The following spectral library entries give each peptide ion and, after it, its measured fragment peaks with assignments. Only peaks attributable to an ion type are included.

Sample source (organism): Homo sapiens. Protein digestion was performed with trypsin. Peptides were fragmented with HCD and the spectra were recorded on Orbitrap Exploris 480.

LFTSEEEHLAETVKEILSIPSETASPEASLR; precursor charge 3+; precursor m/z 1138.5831
	(1244.6123,999) <y12+>
	(1444.7201,157) <y14+>
	(872.4257,138) <b15++>
	(1486.7053,92) <b13+>
	(1286.5936,92) <b11+>
	(120.0811,75) <immonium F>
	(1468.7103,71) <b13-H2O+>
	(1086.5128,67) <b9+>
	(1357.6957,65) <y13+>
	(1157.5576,64) <b10+>
	(1557.8099,63) <y15+>
	(261.1595,59) <b2+>
	(931.4838,57) <y9+>
	(672.3655,56) <y6+>
	(1387.6322,54) <b12+>
	(233.1655,54) <a2+>
	(830.4319,53) <y8+>
	(1060.5381,52) <y10+>
	(622.8085,51) <y12++>
	(1147.5596,49) <y11+>
	(928.9691,48) <b16++>
	(759.3965,47) <y7+>
	(973.4379,42) <b8+>
	(1029.0298,38) <b18++>
	(863.4228,38) <b15-H2O++>
	(175.1192,37) <y1+>
	(985.5111,35) <b17++>
	(1020.0199,30) <b18-H2O++>
	(1369.6199,27) <b12-H2O+>
	(484.3165,27) <int KEIL>
	(371.2292,24) <int KEI>
Estimated probability: 99%

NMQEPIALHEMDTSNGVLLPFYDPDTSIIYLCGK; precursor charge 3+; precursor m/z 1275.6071
	(1209.6107,999) <y11+>
	(1731.8384,987) <y15+>
	(523.2172,392) <int PFYD>
	(885.3831,352) <b16++ M+1>
	(1324.6412,324) <y12+>
	(583.2923,322) <y5+>
	(217.1341,310) <int PF-CO>
	(245.1289,304) <int PF>
	(884.8815,289) <b16++>
	(374.1482,265) <b3+>
	(866.4172,263) <y15++>
	(1487.7142,229) <y13+>
	(503.1918,226) <b4+>
	(258.1088,203) <int QE>
	(696.3749,193) <y6+>
	(136.0754,183) <immonium Y>
	(876.3756,182) <b16-NH3++>
	(2094.0181,162) <b19+>
	(307.1440,137) <y3+>
	(420.2274,135) <y4+>
	(129.1021,128) <y1-H2O+>
	(1980.9125,123) <b18+>
	(218.0957,122) <a2+>
	(997.5447,115) <y9+>
	(120.0807,112) <immonium F>
	(246.0915,110) <b2+>
	(896.4858,106) <y8+>
	(1409.6327,103) <b12+>
	(514.2479,100) <int PDTSI>
	(408.1912,99) <int PFY>
	(925.9123,95) <b17-NH3++>
	(1163.5691,93) <b10+>
	(204.1343,88) <y2+>
	(875.8799,87) <b16-H2O++>
	(1294.6102,83) <b11+>
	(934.4156,82) <b17++>
	(1867.8502,80) <b17+>
	(982.4441,79) <b18-NH3++>
Estimated probability: 99%

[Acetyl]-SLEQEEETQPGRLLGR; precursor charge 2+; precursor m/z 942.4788
	(751.4579,999) <y7-NH3+>
	(933.4702,918) <precursor-H2O++>
	(499.2975,669) <y9++>
	(175.1189,644) <y1+>
	(628.3402,644) <y11++>
	(563.8198,556) <y10++>
	(756.8875,468) <y13++>
	(372.1773,466) <b3+>
	(225.1232,405) <b2-H2O+>
	(629.2772,286) <b5+>
	(258.1090,269) <int EQ>
	(458.3074,260) <y4+>
	(1238.6558,251) <y11-NH3+>
	(243.1341,250) <b2+>
	(1710.8336,231) <b15+ M+1>
	(980.5620,227) <y9-NH3+>
	(768.4875,224) <y7+>
	(1367.6932,195) <y12-NH3+>
	(1709.8263,185) <b15+>
	(758.3182,182) <b6+>
	(879.5079,179) <y8-NH3+>
	(232.1405,176) <y2+>
	(387.1513,149) <int EQE>
	(500.2283,149) <b4+>
	(1109.6069,141) <y10-NH3+>
	(1495.7480,139) <y13-NH3+>
	(821.4117,134) <y14++>
	(157.1088,132) <y1-H2O+>
	(371.1922,115) <int LEQ>
	(345.2250,105) <y3+>
	(692.8642,93) <y12++>
	(516.1930,91) <int EQEE>
	(240.0969,77) <int EQ-H2O>
Estimated probability: 99%